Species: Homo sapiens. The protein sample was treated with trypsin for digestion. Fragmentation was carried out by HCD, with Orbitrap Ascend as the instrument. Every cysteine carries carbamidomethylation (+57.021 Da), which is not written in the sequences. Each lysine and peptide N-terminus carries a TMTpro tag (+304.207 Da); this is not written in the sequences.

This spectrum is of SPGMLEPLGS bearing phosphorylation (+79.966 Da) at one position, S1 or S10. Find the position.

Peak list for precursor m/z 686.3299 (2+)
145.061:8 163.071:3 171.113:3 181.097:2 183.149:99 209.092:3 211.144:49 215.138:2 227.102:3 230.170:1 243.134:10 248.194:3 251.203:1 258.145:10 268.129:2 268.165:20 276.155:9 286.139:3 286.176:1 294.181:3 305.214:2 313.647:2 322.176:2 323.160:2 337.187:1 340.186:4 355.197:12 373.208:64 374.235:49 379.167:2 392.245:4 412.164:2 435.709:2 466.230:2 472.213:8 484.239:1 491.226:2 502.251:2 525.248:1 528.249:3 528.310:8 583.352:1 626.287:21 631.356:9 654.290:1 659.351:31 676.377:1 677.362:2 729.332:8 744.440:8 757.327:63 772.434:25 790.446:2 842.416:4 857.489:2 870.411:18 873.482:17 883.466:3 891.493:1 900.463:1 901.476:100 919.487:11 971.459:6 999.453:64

S1 is the site: S[Phospho]PGMLEPLGS. The observation of y4 at 373.208, b4 at 757.327 and b6 at 999.453 is consistent with S1 and inconsistent with S10.

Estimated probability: 0.99
Assignments:
901.476 → b6-98
183.149 → int. PL-28
373.208 → y4
999.453 → b6
757.327 → b4
211.144 → int. PL
659.351 → b4-98
772.434 → b5-98
626.287 → b3
268.165 → int. PLG
870.411 → b5
355.197 → y4-18
258.145 → y3-18
243.134 → int. LE
276.155 → y3
729.332 → a4
528.310 → b3-98
145.061 → y2-18
472.213 → b1
971.459 → a6
340.186 → int. LEP
842.416 → a5
171.113 → int. LG
209.092 → int. EP-18
227.102 → int. EP
528.249 → int. PGMLE
163.071 → y2
305.214 → intact tag
502.251 → y5
322.176 → int. LEP-18
215.138 → int. LE-28
484.239 → y5-18